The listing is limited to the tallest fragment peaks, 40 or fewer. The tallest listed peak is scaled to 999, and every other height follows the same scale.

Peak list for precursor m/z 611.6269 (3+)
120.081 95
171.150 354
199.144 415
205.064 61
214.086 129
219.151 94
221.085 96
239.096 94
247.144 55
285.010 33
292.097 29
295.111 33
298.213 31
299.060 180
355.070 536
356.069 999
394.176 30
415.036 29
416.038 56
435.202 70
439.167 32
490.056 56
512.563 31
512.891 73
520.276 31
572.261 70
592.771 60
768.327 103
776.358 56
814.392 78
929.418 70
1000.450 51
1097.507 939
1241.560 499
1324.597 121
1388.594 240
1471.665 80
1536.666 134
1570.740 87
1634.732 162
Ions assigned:
y3 +C[Carbamidomethyl]QK	435.202
y4 +H	572.261
y6 +LE	814.392
y7 +D	929.418
y8 +A	1000.450
y9 +P	1097.507
y10(2+) +S	592.771
y11 +G	1241.560
y12 +M[Oxidation]	1388.594
y13(2+) +F	768.327
y13(3+)	512.563
y14 +V	1634.732
b2 +VV	199.144
b3 +V	298.213
y12-CH4SO	1324.597
y13-CH4SO	1471.665
y14-CH4SO	1570.740
a2	171.150
internal M[Oxidation]G	205.064
internal VF-CO	219.151
internal VF	247.144
internal M[Oxidation]GS	292.097
internal FM[Oxidation]	295.111
internal FM[Oxidation]GS	439.167
immonium F	120.081
Possible sequences:
  VVVFM[Oxidation]GSPADLEHC[Carbamidomethyl]QK, probability 99%
Molecular formula: C79H125N21O25S2
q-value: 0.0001
Protein match: Multifunctional protein ADE2 (LOC113494584, A0A7E5VKG6)
Species: Trichoplusia ni
Observed mass: 1831.859 Da
Order not fixed by the main ion series: L11-E12, C14-K16

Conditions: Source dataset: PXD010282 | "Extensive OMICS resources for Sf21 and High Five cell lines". Species listed for the study: Spodoptera frugiperda and Trichoplusia ni. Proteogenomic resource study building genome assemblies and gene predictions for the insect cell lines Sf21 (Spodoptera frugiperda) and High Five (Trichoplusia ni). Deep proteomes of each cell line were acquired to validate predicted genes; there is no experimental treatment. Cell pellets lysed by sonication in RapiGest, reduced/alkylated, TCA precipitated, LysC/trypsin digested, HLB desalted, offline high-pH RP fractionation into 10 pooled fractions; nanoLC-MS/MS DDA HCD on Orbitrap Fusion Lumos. Digestion was done with trypsin. Note that fragments of known charge are reported as if singly charged.